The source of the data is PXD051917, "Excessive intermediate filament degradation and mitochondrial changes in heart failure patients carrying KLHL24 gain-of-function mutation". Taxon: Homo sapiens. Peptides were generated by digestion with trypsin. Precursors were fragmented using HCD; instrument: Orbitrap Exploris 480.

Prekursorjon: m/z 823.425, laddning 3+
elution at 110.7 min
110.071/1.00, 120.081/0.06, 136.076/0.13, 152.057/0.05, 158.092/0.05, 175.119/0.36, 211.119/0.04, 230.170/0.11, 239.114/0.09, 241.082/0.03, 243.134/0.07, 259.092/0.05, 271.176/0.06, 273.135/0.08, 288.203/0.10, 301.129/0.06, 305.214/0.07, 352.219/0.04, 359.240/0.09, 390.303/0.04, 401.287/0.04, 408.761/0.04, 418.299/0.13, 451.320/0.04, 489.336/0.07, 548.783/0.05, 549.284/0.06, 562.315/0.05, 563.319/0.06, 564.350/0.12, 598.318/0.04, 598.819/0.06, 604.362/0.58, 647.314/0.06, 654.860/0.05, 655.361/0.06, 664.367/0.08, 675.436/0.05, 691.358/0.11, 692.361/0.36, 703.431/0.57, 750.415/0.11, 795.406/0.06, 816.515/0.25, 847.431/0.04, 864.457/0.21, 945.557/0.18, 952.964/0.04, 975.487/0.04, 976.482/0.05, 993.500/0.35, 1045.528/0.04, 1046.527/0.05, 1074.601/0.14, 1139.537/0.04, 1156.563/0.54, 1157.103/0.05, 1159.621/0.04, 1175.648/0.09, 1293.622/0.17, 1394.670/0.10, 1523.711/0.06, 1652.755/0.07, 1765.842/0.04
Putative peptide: (tmtpro)-LADVLEETHYENGEYIIR - 99%
Molecular formula: C104[13C]7H171N25[15N]2O36
Taxon: Homo sapiens
Neutral mass: 2467.253 Da
Residues whose order the peaks leave open: G13-E14
Annotation: 175.119 = y(1); 288.203 = y(2); 401.287 = y(3); 564.350 = y(4); 750.415 = y(6); 864.457 = y(7); 993.500 = y(8); 1156.563 = y(9); 1293.622 = y(10); 647.314 = y(10)++; 1394.670 = y(11); 1523.711 = y(12); 1652.755 = y(13); 1765.842 = y(14); 418.299 = b(1); 489.336 = b(2); 604.362 = b(3); 703.431 = b(4); 816.515 = b(5); 945.557 = b(6); 1074.601 = b(7); 1175.648 = b(8); 952.964 = b(14)++; 158.092 = y(1)-NH3; 271.176 = y(2)-NH3; 847.431 = y(7)-NH3; 975.487 = y(8)-H2O; 976.482 = y(8)-NH3; 1139.537 = y(9)-NH3; 390.303 = a(1); 675.436 = a(4); 211.119 = internal-TH-CO; 239.114 = internal-TH; 241.082 = internal-EE-H2O; 243.134 = internal-LE; 259.092 = internal-EE; 273.135 = internal-HY-CO; 301.129 = internal-HY; 110.071 = imm. H; 136.076 = imm. Y; 305.214 = cleaved tag